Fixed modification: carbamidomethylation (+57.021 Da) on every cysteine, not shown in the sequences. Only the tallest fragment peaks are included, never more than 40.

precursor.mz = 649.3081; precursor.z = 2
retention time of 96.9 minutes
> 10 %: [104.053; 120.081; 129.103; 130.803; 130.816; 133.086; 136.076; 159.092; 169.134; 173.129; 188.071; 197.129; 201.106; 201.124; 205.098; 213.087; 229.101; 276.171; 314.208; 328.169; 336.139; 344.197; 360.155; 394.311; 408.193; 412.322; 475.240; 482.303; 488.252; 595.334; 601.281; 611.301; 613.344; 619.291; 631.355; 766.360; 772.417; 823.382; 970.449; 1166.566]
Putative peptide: MPVFPDFKMW (confidence 99%)
PTMs: none
Theoretical neutral mass: 1296.6035 Da
Mass error: -1.4 ppm
Backbone bonds with an ion: 7 of 9
Protein: RNA polymerase II-associated factor 1 homolog (PAF1, Q8N7H5)
Position in protein: 205-214
Taxon: Homo sapiens
Neutral mass: 1296.602 Da
Order not fixed by the main ion series: P5-D6, F7-K8
Fragment ions:
104.053	imm(M)
120.081	imm(F)
159.092	imm(W)
201.106	a2
205.098	y1
229.101	b2
328.169	b3
336.139	y2
344.197	int. PVF
360.155	int. FPD
475.240	b4
488.252	int. PDFK
611.301	y4
619.291	int. PDFKM
823.382	y6
970.449	y7
1166.566	y9

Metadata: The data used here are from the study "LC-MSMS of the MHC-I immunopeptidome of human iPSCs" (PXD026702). Taxonomy: Homo sapiens. Sample details: strain: Fibro-iPSC; material: cells; treatment: interferon gamma; dose: 40 ng/mL; time: 72 hours; extract: MHC class I immunoprecipitation (W6/32). These are peptides measured without any protease digest. Spectra were acquired on Q Exactive HF.